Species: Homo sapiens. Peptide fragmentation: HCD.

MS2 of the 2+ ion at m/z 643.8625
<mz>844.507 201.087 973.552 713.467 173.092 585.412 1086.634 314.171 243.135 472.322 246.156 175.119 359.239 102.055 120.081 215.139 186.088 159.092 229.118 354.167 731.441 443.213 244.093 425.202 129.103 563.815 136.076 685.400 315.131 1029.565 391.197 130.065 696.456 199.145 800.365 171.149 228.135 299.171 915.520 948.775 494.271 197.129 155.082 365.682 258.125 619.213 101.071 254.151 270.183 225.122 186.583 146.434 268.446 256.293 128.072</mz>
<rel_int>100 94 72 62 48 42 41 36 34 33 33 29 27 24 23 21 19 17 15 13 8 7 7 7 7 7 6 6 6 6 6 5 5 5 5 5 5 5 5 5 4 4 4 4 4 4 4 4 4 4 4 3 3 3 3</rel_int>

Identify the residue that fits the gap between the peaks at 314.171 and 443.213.
The gap is 129.042, which matches glutamate (E), residue mass 129.043.

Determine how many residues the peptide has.
The peptide has 11 residues.

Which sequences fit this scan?
1. AELEMQLLLAR (99%)

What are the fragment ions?
immonium Q	101.071
immonium E	102.055
a2+	173.092
y1+	175.119
b2+	201.087
EL-CO internal	215.139
EL-H2O internal	225.122
EL internal	243.135
y2+	246.156
b3+	314.171
y3+	359.239
b4-H2O+	425.202
b4+	443.213
y4+	472.322
y5+	585.412
y6+	713.467
y7+	844.507
y8+	973.552
y9+	1086.634

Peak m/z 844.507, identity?
m/z 844.507 = y7+; the last 7 residues (MQLLLAR), charge 1+.

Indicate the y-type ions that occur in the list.
y1, y2, y3, y4, y5, y6, y7, y8 and y9.

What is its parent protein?
Sterol 26-hydroxylase, mitochondrial (CYP27A1, Q02318), residues 482 to 492.